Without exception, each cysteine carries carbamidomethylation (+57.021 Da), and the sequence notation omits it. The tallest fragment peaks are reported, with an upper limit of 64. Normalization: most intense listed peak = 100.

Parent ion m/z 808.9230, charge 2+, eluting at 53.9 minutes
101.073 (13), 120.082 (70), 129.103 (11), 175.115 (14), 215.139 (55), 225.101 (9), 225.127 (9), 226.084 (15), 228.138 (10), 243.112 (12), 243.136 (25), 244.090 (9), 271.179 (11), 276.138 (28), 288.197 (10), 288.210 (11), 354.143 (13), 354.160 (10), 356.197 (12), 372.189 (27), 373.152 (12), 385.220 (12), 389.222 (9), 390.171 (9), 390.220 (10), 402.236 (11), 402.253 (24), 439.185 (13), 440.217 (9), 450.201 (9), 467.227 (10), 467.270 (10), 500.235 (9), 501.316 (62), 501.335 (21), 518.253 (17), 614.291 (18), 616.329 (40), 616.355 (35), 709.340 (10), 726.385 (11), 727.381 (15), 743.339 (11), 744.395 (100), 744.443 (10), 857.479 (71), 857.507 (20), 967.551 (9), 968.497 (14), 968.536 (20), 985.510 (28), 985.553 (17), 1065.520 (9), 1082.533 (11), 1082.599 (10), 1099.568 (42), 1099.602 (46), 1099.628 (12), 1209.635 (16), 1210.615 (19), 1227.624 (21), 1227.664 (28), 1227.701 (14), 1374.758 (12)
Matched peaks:
  288.197 y(2)+
  402.253 y(3)+
  501.316 y(4)+
  616.329 y(5)+
  744.395 y(6)+
  857.479 y(7)+
  985.553 y(8)+
  1099.602 y(9)+
  1227.664 y(10)+
  243.136 b(2)+
  518.253 b(4)+
  271.179 y(2)-NH3+
  385.220 y(3)-NH3+
  726.385 y(6)-H2O+
  727.381 y(6)-NH3+
  967.551 y(8)-H2O+
  1209.635 y(10)-H2O+
  1210.615 y(10)-NH3+
  225.127 b(2)-H2O+
  372.189 b(3)-H2O+
  614.291 b(5)-H2O+
  743.339 b(6)-NH3+
  215.139 a(2)+
  356.197 NQL internal
  389.222 LFQ internal
  120.082 immonium F
Match: ELFQNQLQDVNLR (very high)
Elemental formula: C70H113N21O23
Calculated monoisotopic mass: 1615.8318 Da
Matched intensity: 58%
Backbone bonds with an ion: 10 of 12
Organism: Mus musculus
Observed mass: 1615.831 Da

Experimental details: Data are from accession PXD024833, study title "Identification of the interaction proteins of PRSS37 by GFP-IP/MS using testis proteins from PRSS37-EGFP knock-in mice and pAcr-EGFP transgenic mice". Organism(s): Mus musculus. Experimental condition: material: testis; genotype: PRSS37-EGFP knock-in heterozygous; extract: anti-GFP immunoprecipitation. Proteolysis: trypsin. Instrument for these spectra: TripleTOF 5600.